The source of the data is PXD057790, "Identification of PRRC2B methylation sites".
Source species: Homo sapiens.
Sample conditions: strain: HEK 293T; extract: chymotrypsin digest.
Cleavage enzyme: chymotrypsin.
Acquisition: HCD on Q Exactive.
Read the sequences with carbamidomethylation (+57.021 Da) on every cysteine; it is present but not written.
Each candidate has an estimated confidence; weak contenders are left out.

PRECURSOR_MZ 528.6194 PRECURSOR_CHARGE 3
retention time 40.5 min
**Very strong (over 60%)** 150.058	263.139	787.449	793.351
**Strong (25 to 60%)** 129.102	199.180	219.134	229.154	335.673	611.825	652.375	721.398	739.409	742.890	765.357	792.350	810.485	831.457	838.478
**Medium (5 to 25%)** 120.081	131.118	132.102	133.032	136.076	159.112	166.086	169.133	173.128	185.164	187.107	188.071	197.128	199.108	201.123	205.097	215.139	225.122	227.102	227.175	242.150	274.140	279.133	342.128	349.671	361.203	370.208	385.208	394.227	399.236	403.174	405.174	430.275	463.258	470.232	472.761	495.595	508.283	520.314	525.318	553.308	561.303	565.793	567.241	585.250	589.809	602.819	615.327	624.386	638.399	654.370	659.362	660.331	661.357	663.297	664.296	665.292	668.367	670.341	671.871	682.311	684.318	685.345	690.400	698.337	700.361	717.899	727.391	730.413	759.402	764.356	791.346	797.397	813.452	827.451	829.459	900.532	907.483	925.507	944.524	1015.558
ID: VPEDKDIPARVTLM (confidence 0.99)
PTMs: none
Chemical formula: C69H118N18O22S
Calculated mass: 1582.8389 Da
Precursor error: -1.6 ppm
Bond coverage: 9 of 13
Species: Homo sapiens
Observed mass: 1582.836 Da
Order taken from the database: E3-K5, A9-R10, V11-T12
Annotation:
150.058: y(1)
263.139: y(2)
463.258: y(4)
690.400: y(6)
787.449: y(7)
394.227: y(7)²⁺
900.532: y(8)
1015.558: y(9)
508.283: y(9)²⁺
742.890: y(13)²⁺
495.595: y(13)³⁺
197.128: b(2)
684.318: b(6)
797.397: b(7)
561.303: b(10)²⁺
661.357: b(12)²⁺
717.899: b(13)²⁺
169.133: a(2)
342.128: PED internal
585.250: PEDKD internal
638.399: PARVTL internal
698.337: PEDKDI internal